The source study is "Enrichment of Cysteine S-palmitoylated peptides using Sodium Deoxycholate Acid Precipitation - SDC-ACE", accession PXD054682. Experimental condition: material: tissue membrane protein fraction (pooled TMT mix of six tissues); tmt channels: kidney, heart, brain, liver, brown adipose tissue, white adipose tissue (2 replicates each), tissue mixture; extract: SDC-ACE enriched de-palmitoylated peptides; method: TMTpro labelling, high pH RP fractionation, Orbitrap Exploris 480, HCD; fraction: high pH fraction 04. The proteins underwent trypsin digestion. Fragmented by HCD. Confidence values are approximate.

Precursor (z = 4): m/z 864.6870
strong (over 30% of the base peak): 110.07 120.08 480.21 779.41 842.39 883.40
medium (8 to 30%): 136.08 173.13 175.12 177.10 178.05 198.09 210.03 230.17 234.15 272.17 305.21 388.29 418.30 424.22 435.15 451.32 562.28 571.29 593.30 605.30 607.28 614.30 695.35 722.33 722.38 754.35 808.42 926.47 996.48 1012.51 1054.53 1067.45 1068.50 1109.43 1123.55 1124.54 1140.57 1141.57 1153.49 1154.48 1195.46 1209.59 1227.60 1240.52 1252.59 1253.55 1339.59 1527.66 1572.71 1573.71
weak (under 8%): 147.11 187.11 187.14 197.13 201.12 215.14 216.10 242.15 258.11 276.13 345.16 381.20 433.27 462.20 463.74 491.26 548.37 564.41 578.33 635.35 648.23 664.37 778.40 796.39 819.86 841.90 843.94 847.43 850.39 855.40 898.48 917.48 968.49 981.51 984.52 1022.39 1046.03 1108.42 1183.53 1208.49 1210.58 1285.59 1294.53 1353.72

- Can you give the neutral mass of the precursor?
  3454.719 Da, where the mass equals 4 times (m/z − 1.00728).

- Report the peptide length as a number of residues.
  28 residues in total.

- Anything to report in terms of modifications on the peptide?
  Yes, list a TMTpro tag on K15.

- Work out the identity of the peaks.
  {"120.08": "imm F", "175.12": "y1", "198.09": "int(GTG-18)", "216.10": "int(GTG)", "305.21": "intact tag", "491.26": "y5", "607.28": "b5", "695.35": "y7", "754.35": "b6", "796.39": "y8", "843.94": "y14^2+", "855.40": "a7", "883.40": "b7", "917.48": "y15^2+", "968.49": "a8", "981.51": "y16^2+", "996.48": "b8", "1046.03": "y17^2+", "1124.54": "b9", "1183.53": "y12", "1252.59": "b10"}

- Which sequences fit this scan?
  * RFSSEFELQQLEQFK[+304.2071]ADNSATGFGTGTR	98%

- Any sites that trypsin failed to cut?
  2 left uncut: after R1 and K15.

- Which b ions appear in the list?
  b5, b6, b7, b8, b9 and b10.

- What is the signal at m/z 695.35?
  m/z 695.35 is y7: the last 7 residues (GFGTGTR), charge 1+.

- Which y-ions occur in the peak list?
  y1, y5, y7, y8, y12, y14, y15, y16 and y17.